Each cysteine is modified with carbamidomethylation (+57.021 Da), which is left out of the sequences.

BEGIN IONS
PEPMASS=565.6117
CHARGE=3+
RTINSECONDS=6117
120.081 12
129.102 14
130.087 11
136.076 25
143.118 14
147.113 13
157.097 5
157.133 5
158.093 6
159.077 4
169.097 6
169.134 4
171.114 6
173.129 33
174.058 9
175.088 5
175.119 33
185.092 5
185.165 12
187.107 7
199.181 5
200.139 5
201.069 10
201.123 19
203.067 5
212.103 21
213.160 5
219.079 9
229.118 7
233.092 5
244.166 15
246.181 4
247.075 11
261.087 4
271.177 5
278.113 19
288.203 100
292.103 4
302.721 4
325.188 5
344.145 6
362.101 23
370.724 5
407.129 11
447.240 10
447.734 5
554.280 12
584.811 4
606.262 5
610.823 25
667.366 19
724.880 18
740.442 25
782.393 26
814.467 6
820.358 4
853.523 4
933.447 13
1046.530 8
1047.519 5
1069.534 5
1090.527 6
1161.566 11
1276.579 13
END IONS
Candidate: MDDILVDRYGNDLR, almost certain
PTMs: none
Elemental formula: C71H115N21O25S
Error: +2.3 ppm
Bond coverage: 7 of 13
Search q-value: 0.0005
Protein match: NADH dehydrogenase [ubiquinone] 1 alpha subcomplex subunit 10, mitochondrial (nuo-4, Q21233)
Residues: 106-119
Residues the ladder does not order: V6-D12
Labelled peaks:
136.076,immonium Y
158.093,y1-NH3
175.119,y1
185.165,internal-LV-CO
201.123,internal-DI-CO
213.160,internal-LV
219.079,a2
229.118,internal-DI
247.075,b2
271.177,y2-NH3
288.203,y2
344.145,internal-DDI
362.101,b3
554.280,y9++
610.823,y10++
667.366,y11++
724.880,y12++
782.393,y13++
1090.527,y9-NH3

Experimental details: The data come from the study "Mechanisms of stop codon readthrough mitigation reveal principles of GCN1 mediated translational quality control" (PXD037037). The study covers Caenorhabditis elegans and Homo sapiens. Cleaved with trypsin. The instrument in this experiment was Q Exactive HF; ions were fragmented by HCD.